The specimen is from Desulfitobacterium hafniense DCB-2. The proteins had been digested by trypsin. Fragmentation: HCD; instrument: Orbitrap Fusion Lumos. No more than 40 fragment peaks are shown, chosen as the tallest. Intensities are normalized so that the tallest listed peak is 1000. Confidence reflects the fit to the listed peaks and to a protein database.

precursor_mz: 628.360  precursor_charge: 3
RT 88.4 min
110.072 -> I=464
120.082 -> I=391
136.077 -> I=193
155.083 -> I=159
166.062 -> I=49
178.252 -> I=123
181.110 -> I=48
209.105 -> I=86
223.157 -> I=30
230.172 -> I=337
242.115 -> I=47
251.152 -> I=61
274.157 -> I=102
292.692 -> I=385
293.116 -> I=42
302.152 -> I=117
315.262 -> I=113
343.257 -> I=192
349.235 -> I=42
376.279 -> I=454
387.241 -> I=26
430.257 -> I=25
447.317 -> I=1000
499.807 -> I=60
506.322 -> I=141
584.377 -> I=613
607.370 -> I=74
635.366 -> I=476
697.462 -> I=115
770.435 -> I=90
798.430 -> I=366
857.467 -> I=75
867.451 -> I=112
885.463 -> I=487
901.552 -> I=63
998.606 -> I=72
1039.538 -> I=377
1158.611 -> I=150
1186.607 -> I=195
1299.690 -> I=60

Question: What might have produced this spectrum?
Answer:
#1 [TMT6plex]-IYEYSPGFIHAK[TMT6plex], probability 99%

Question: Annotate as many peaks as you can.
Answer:
110.072  Imm-H
120.082  Imm-F
136.077  Imm-Y
155.083  int PG
181.110  int HA-28
209.105  int HA
223.157  int IH-28
230.172  cleaved tag
242.115  int SPG
251.152  int IH
292.692  y3^2
293.116  int YE
302.152  int PGF
315.262  a1
343.257  b1
349.235  y4^2
376.279  y1
447.317  y2
499.807  y7^2
506.322  b2
584.377  y3
607.370  a3
635.366  b3
697.462  y4
770.435  a4
798.430  b4
857.467  a5
867.451  b5-18
885.463  b5
901.552  y6
998.606  y7
1039.538  b7
1158.611  a8
1186.607  b8
1299.690  b9

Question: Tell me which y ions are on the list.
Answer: y1, y2, y3, y4, y6 and y7.

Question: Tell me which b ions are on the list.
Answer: b1, b2, b3, b4, b5, b7, b8 and b9.

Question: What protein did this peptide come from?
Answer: Cardiolipin synthase (Dhaf_1291, B8G229), residues 418 to 429.